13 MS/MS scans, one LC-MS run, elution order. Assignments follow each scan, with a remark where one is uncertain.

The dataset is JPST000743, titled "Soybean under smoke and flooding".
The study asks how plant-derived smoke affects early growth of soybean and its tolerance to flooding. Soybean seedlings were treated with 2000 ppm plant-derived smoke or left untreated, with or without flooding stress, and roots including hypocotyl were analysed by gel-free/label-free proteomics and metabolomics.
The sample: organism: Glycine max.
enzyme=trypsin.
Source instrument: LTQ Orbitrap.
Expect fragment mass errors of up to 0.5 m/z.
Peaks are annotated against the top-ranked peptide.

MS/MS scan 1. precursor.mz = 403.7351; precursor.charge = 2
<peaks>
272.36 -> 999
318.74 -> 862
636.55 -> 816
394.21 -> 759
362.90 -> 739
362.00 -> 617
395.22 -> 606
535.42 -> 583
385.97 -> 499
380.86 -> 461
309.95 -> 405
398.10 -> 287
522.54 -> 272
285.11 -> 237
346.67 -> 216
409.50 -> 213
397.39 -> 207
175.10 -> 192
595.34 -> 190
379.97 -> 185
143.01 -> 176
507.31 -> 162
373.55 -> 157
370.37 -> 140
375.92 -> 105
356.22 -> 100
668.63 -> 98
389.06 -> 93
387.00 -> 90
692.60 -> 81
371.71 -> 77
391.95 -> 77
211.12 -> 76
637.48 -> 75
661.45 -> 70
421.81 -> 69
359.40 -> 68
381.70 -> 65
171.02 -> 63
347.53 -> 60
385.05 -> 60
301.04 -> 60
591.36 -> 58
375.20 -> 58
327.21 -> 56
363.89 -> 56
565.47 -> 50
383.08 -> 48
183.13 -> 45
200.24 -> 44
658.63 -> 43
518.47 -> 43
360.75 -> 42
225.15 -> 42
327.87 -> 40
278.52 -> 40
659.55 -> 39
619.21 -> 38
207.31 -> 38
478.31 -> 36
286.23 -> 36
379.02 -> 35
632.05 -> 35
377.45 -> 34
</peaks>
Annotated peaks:
* 175.10 = y1 +R
* 272.36 = y2 +P
* 409.50 = y3 +H
* 522.54 = y4 +L
* 636.55 = y5 +N
* 318.74 = y5++
* 285.11 = b3 +GIN
* 535.42 = b5 +LH
* 518.47 = b5-NH3
* 370.37 = a4
* 637.48 = y5 13C
Peptide matches: {"GINLHPR": 0.95}
Calculated mass: 805.4559 Da
Residues the ladder does not order: G1-I2

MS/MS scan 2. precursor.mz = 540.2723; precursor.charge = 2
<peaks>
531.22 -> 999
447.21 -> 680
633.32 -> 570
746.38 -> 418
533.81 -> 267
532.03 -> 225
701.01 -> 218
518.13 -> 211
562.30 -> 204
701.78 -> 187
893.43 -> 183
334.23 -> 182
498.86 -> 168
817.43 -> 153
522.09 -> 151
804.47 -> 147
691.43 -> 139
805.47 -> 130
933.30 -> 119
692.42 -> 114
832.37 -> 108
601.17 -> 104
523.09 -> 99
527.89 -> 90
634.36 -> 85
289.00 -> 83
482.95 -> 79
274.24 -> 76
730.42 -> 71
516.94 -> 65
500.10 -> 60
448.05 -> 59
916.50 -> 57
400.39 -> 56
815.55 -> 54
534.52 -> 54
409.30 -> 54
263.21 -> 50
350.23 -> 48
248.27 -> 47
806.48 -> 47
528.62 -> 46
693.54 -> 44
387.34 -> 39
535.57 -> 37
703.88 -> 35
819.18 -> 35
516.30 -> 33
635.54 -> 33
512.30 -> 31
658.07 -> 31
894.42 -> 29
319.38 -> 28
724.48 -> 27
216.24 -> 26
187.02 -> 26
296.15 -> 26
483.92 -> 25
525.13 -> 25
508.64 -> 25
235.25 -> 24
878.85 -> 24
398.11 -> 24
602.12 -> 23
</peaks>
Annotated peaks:
* 248.27 = y2 +TK
* 562.30 = y5 +NEA
* 633.32 = y6 +A
* 746.38 = y7 +L
* 893.43 = y8 +F
* 187.02 = b2 +DA
* 334.23 = b3 +F
* 447.21 = b4 +L
* 518.13 = b5 +A
* 832.37 = b8 +NEA
* 933.30 = b9 +T
* 531.22 = parent-H2O++
* 448.05 = b4 13C
* 634.36 = y6 13C
* 894.42 = y8 13C
Peptide matches: {"DAFLANEATK": 0.99}
Calculated mass: 1078.5295 Da
Residues the ladder does not order: D1-A2, N6-A8

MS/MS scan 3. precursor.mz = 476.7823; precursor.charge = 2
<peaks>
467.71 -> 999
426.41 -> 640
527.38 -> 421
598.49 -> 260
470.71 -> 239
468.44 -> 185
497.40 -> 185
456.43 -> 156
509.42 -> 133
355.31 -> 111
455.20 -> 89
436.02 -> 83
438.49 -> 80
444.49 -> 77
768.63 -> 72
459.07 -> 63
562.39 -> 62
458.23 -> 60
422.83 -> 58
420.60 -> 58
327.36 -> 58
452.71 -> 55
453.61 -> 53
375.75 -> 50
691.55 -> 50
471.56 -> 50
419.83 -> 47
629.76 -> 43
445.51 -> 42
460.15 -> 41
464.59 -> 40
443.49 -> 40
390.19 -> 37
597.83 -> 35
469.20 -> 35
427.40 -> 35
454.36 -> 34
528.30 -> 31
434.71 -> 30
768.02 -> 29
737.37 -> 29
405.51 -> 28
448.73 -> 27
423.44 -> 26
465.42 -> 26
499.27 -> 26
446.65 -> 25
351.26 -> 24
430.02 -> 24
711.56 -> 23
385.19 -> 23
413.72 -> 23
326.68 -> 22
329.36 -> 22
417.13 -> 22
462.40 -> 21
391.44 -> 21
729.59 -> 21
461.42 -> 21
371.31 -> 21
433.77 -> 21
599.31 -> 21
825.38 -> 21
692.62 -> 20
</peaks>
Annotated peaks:
* 711.56 = y6
* 327.36 = a3
* 456.43 = a4
* 355.31 = y3 or b3
* 598.49 = b5 or y5
* 467.71 = parent-H2O++
Peptide matches: {"KLIENHAK": 0.40, "QLLASHGVK": 0.20}
More than one sequence is compatible with the scan.

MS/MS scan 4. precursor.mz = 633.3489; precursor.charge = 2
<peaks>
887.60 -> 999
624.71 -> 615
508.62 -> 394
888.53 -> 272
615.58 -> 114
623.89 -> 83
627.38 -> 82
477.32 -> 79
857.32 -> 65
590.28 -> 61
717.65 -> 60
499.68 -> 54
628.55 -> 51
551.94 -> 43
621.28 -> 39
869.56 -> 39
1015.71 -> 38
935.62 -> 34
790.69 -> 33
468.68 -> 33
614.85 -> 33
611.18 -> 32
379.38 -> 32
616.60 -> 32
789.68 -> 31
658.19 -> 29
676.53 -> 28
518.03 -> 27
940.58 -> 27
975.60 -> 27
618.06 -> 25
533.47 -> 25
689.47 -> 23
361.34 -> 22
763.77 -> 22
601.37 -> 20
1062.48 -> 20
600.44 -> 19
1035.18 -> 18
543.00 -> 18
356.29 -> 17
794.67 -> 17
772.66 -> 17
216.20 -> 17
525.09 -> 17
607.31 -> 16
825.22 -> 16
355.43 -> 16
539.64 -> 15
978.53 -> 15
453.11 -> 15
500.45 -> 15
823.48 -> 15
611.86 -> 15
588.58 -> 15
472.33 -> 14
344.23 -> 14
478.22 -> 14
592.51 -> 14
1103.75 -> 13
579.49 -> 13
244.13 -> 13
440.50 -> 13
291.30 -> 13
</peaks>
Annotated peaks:
* 477.32 = y4
* 590.28 = y5 +I
* 689.47 = y6 +V
* 790.69 = y7 +T
* 887.60 = y8 +P
* 1015.71 = y9 +K
* 508.62 = y9++
* 379.38 = b3 +YSK
* 676.53 = b6 +PTV
* 789.68 = b7 +I
* 975.60 = b8 +W
* 869.56 = y8-H2O
* 361.34 = b3-H2O
* 624.71 = parent-H2O++
* 478.22 = y4 13C
* 888.53 = y8 13C
Peptide matches: {"YSKPTVIWSGK": 0.99}
Calculated mass: 1264.6816 Da
Residues the ladder does not order: Y1-S2, S9-K11

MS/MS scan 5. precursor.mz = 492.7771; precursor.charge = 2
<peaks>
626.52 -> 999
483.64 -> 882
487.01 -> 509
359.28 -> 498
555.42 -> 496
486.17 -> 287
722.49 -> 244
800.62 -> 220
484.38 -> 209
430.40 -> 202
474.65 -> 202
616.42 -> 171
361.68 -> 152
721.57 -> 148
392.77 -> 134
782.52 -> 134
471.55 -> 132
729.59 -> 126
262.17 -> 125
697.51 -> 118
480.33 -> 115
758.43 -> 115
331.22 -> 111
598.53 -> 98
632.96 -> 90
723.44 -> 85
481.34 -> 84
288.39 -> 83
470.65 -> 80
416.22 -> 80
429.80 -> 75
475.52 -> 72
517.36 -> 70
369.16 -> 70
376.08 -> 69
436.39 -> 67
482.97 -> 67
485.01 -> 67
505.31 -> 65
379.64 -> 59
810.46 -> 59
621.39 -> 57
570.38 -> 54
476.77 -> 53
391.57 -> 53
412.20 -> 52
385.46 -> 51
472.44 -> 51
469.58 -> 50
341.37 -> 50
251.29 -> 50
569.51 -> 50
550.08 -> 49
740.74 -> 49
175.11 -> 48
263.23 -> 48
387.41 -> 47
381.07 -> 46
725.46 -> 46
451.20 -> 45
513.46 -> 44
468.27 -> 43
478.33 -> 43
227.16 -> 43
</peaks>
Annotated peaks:
* 288.39 = y2 +LR
* 555.42 = y5 +PGI
* 626.52 = y6 +A
* 782.52 = y8 +GV
* 359.28 = b4
* 430.40 = b5 +A
* 697.51 = b8 +PGI
* 810.46 = b9 +L
* 341.37 = b4-H2O
* 412.20 = b5-H2O
* 331.22 = a4
* 483.64 = parent-H2O++
Peptide matches: {"DSGVAPGILR": 0.98}
Calculated mass: 983.5400 Da
Residues the ladder does not order: D1-S2, G3-V4, P6-I8

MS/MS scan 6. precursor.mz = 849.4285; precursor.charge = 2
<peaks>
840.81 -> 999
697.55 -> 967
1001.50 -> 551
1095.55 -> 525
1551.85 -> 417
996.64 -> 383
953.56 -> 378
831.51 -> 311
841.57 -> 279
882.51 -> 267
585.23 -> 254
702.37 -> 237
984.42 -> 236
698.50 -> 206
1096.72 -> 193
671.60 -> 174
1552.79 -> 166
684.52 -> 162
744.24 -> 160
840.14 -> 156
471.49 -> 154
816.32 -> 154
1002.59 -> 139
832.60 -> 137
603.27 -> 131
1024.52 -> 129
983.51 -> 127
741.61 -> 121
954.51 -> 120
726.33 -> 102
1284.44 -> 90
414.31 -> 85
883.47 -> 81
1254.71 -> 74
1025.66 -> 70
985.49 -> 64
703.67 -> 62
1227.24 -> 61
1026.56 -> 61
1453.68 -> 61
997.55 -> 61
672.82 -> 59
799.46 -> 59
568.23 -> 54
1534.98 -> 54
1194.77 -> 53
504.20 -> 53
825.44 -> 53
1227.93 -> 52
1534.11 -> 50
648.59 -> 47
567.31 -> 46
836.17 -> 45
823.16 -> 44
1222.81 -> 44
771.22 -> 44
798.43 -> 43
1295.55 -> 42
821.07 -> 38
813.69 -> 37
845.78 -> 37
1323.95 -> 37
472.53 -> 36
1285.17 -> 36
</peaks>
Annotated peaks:
* 414.31 = y4
* 471.49 = y5 +G
* 697.55 = y7 +PE
* 825.44 = y8 +Q
* 882.51 = y9 +G
* 996.64 = y10 +N
* 1095.55 = y11 +V
* 1194.77 = y12 +V
* 1295.55 = y13 +T
* 648.59 = y13++
* 741.61 = y14++ +W
* 504.20 = b4
* 603.27 = b5 +V
* 702.37 = b6 +V
* 816.32 = b7 +N
* 1001.50 = b9 +GQ
* 1284.44 = b12 +PEG
* 1551.85 = b15 +PAV
* 585.23 = b5-H2O
* 684.52 = b6-H2O
* 798.43 = b7-H2O
* 799.46 = b7-NH3
* 983.51 = b9-H2O
* 984.42 = b9-NH3
* 840.81 = parent-H2O++
* 472.53 = y5 13C
* 698.50 = y7 13C
* 883.47 = y9 13C
* 985.49 = b9-NH3 13C
* 997.55 = y10 13C
* 1002.59 = b9 13C
* 1096.72 = y11 13C
* 1552.79 = b15 13C
Peptide matches: {"SEWTVVNGQPEGPAVK": 0.99}
Calculated mass: 1696.8420 Da
Residues the ladder does not order: S1-E2, P10-E11, P13-V15

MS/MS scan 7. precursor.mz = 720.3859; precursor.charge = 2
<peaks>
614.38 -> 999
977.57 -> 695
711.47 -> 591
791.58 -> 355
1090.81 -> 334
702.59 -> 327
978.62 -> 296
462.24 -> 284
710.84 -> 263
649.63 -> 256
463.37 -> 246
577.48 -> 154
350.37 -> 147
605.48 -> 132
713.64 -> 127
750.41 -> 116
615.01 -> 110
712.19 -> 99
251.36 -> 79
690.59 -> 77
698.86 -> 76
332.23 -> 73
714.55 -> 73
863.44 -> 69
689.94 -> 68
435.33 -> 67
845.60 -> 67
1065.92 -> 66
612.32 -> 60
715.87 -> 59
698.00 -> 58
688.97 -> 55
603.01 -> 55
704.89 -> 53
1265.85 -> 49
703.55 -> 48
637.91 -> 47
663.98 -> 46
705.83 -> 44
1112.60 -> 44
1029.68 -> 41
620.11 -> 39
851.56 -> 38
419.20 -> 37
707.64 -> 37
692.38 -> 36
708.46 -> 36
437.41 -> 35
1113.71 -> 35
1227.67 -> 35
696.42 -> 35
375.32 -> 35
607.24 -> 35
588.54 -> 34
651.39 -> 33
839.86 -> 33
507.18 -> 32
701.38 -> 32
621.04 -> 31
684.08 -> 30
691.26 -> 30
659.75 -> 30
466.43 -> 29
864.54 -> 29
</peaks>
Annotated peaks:
* 375.32 = y3 +AER
* 462.24 = y4 +S
* 577.48 = y5 +D
* 791.58 = y7 +TL
* 977.57 = y8 +W
* 1090.81 = y9 +L
* 1227.67 = y10 +H
* 614.38 = y10++
* 663.98 = y11++ +V
* 350.37 = b3 +LVH
* 649.63 = b5 +LW
* 750.41 = b6 +T
* 1265.85 = b11
* 605.48 = y10-H2O++
* 332.23 = b3-H2O
* 845.60 = b7-H2O
* 435.33 = a4
* 711.47 = parent-H2O++
Peptide matches: {"LVHLWTLDSAER": 0.99}
Calculated mass: 1438.7569 Da
Residues the ladder does not order: A10-E11

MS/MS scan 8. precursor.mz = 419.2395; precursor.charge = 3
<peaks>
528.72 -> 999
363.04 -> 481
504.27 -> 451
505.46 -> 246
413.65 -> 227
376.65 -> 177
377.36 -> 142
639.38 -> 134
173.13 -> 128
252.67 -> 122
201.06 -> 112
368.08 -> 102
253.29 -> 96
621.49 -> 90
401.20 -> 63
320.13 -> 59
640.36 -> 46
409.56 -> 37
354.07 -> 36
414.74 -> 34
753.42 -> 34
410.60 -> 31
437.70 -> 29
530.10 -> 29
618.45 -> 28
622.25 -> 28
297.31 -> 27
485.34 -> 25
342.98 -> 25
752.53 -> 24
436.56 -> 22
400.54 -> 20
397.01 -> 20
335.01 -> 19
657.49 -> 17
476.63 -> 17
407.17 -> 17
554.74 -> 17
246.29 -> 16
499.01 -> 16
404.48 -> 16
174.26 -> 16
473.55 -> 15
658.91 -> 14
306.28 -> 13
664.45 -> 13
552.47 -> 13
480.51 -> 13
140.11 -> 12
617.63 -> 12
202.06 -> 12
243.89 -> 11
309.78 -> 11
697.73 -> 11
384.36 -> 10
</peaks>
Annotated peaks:
* 504.27 = y4
* 252.67 = y4++
* 528.72 = y9++
* 201.06 = b2 +SL
* 639.38 = b6
* 320.13 = b6++
* 752.53 = b7 +I
* 376.65 = b7++
* 173.13 = a2
* 368.08 = b7-H2O++ or b7-NH3++
* 413.65 = parent-H2O+++
* 640.36 = b6 13C
Peptide matches: {"SLSHDVIPLFK": 0.90}
Calculated mass: 1254.6972 Da
Residues the ladder does not order: S1-L2, S3-V6, P8-K11

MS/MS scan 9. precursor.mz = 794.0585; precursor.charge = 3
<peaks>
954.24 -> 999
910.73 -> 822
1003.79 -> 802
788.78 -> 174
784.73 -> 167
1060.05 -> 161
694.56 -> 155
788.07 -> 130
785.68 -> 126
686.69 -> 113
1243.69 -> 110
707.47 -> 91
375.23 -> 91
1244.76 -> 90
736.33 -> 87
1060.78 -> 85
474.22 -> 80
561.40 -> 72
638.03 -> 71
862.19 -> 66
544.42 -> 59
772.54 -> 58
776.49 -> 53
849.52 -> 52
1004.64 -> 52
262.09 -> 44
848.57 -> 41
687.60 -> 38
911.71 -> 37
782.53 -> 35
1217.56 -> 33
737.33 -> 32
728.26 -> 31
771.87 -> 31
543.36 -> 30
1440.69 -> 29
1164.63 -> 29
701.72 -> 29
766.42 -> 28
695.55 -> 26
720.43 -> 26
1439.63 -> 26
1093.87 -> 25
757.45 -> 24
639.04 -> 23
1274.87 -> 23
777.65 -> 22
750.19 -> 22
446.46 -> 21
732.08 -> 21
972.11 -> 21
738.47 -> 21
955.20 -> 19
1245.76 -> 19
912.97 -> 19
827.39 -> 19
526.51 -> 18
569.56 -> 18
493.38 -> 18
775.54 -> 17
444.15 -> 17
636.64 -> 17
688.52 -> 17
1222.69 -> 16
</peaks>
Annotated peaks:
* 827.39 = y7
* 862.19 = y15++
* 910.73 = y16++ +P
* 954.24 = y17++ +S
* 1003.79 = y18++ +V
* 707.47 = y19+++ +I
* 375.23 = b3 +FNI
* 561.40 = b5 +VS
* 1243.69 = b12
* 543.36 = b5-H2O
* 544.42 = b5-NH3
* 474.22 = b4 or y4-H2O
* 1060.05 = b19++ or y19++
* 788.07 = parent-H2O+++
* 1244.76 = b12 13C
Peptide matches: {"FNIVSPGADQTIYFPHTETSR": 0.90}
Calculated mass: 2379.1495 Da
Residues the ladder does not order: F1-N2, G7-I12, Y13-F14, P15-R21

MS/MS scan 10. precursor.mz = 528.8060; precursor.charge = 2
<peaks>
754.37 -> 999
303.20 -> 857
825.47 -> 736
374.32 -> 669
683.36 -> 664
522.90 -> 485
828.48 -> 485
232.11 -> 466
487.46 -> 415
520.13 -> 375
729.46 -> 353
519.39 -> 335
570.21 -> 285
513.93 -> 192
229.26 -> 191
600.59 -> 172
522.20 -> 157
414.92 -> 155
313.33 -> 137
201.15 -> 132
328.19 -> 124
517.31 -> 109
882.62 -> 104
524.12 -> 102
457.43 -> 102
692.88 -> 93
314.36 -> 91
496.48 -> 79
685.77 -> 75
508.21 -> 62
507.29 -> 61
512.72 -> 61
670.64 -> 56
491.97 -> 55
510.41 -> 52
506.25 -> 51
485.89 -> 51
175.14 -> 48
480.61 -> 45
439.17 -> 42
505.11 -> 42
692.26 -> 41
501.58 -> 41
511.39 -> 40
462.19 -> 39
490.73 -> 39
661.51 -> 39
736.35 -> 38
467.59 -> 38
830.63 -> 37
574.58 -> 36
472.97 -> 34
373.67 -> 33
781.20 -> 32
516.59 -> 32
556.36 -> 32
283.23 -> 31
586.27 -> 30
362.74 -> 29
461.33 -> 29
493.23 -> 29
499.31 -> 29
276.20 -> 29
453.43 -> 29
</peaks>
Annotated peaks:
* 175.14 = y1 +R
* 232.11 = y2 +G
* 303.20 = y3 +A
* 374.32 = y4 +A
* 487.46 = y5 +I
* 600.59 = y6 +L
* 729.46 = y7 +E
* 828.48 = y8 +V
* 414.92 = y8++
* 229.26 = b2 +DI
* 328.19 = b3 +V
* 457.43 = b4 +E
* 570.21 = b5 +L
* 683.36 = b6 +I
* 754.37 = b7 +A
* 825.47 = b8 +A
* 882.62 = b9 +G
* 439.17 = b4-H2O
* 736.35 = b7-H2O
* 201.15 = a2
* 520.13 = parent-H2O++
Peptide matches: {"DIVELIAAGR": 0.99}
Calculated mass: 1055.5975 Da
Residues the ladder does not order: D1-I2

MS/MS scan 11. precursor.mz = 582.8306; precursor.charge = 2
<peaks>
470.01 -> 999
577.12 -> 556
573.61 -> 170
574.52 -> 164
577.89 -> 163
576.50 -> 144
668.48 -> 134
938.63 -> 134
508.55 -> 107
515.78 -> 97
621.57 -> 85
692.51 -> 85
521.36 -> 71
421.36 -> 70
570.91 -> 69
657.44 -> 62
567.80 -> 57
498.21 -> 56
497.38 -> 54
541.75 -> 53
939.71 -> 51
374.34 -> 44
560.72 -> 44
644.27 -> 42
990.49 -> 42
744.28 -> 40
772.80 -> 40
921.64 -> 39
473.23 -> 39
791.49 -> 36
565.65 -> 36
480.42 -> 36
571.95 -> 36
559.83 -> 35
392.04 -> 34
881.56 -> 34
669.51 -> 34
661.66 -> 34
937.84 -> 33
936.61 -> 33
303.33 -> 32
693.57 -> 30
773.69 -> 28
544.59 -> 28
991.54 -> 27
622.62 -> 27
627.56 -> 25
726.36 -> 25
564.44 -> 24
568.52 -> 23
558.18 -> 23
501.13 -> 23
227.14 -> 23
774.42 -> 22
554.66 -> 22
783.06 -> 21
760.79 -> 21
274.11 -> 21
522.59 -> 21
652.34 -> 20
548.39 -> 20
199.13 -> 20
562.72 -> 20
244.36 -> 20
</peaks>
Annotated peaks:
* 303.33 = y2 +QR
* 374.34 = y3 +A
* 521.36 = y4 +F
* 668.48 = y5 +F
* 881.56 = y7 +NV
* 497.38 = b5
* 791.49 = b7 +FF
* 990.49 = b9 +AQ
* 480.42 = b5-NH3
* 774.42 = b7-NH3
* 573.61 = parent-H2O++
* 669.51 = y5 13C
* 991.54 = b9 13C
Peptide matches: {"GLINVFFAQR": 0.99}
Calculated mass: 1163.6451 Da
Residues the ladder does not order: G1-I3, N4-V5

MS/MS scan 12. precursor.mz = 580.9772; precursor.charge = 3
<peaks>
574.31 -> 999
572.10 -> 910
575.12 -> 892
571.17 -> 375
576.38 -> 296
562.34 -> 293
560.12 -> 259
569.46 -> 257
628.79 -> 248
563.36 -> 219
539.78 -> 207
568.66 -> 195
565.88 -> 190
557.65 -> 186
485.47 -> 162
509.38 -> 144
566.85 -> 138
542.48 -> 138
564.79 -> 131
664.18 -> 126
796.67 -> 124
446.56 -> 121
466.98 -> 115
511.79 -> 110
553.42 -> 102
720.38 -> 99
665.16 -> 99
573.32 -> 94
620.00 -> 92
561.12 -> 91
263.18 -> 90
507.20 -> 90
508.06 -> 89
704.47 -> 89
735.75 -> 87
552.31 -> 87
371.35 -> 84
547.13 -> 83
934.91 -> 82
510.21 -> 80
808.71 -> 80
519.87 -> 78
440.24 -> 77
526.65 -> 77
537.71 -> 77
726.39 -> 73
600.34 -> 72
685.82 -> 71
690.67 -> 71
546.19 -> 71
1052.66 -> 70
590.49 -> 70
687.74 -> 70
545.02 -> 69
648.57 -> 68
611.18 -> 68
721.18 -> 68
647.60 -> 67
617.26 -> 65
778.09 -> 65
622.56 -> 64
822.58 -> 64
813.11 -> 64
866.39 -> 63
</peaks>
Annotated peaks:
* 371.35 = y3 +PVR
* 485.47 = y4 +N
* 572.10 = y5 +S
* 557.65 = y10++
* 648.57 = y12-H2O++
* 1052.66 = b9-H2O
* 620.00 = b11-H2O++
Peptide matches: {"YYTISDLLTVSNPVR": 0.90}
Calculated mass: 1739.9094 Da
Residues the ladder does not order: Y1-S5, D6-V10, P13-R15

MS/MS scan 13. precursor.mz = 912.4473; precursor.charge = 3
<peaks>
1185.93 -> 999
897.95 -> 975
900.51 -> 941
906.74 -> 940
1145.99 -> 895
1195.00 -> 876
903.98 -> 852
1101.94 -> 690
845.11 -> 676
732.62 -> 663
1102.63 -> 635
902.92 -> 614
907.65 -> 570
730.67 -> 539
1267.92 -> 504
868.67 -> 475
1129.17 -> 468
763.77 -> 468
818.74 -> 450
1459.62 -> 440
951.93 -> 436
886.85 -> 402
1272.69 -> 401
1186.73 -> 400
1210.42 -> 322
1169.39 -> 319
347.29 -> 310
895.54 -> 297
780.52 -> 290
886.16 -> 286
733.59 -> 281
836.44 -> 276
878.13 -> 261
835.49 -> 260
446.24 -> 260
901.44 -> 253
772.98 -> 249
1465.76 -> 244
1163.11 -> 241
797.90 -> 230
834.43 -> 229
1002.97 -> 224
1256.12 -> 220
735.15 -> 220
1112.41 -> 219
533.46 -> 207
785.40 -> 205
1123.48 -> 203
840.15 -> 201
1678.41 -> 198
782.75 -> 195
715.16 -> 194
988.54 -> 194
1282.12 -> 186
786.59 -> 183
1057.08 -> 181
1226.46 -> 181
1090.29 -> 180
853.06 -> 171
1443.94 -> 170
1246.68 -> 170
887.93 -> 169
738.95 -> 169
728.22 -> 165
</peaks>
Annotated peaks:
* 347.29 = y3 +DGR
* 446.24 = y4 +V
* 533.46 = y5 +S
* 732.62 = y8 +GAA
* 735.15 = y15++
* 763.77 = y16++ +G
* 1195.00 = y24++
* 780.52 = b7
* 1267.92 = b12
* 902.92 = b17++
* 1002.97 = b19++ +AE
* 1145.99 = b23++
* 906.74 = parent-H2O+++
* 733.59 = y8 13C
Peptide matches: {"SLFPSTFLFGIGSSAYQAEGAASVDGR": 0.90}
Calculated mass: 2734.3239 Da
Residues the ladder does not order: S1-F3, P4-F7, L8-I11, S13-Q17, A18-E19, G20-A22, D25-R27